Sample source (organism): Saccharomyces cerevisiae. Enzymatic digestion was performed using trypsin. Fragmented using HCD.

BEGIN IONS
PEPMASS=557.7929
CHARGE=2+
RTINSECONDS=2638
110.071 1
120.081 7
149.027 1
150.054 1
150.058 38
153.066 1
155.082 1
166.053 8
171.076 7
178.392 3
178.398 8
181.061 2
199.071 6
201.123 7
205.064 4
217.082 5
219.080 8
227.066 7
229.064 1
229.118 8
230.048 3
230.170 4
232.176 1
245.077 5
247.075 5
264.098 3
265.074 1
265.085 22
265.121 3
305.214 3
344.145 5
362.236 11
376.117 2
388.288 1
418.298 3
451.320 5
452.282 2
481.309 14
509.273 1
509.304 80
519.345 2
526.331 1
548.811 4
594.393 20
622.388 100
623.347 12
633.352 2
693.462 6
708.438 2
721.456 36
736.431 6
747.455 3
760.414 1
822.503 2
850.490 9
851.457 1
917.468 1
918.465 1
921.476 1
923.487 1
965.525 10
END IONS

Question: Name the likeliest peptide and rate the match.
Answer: [TMTpro]-GFIVEDM 99%

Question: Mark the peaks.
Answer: y1+ 150.058; y2+ 265.085; b1+ 362.236; b2+ 509.304; b3+ 622.388; b4+ 721.456; b6+ 965.525; y2-H2O+ 247.075; y3-H2O+ 376.117; a2+ 481.309; a3+ 594.393; a4+ 693.462; int VE-CO 201.123; int ED-CO 217.082; int ED-H2O 227.066; int VE 229.118; int ED 245.077; int VED 344.145; Imm-F 120.081; intact tag 305.214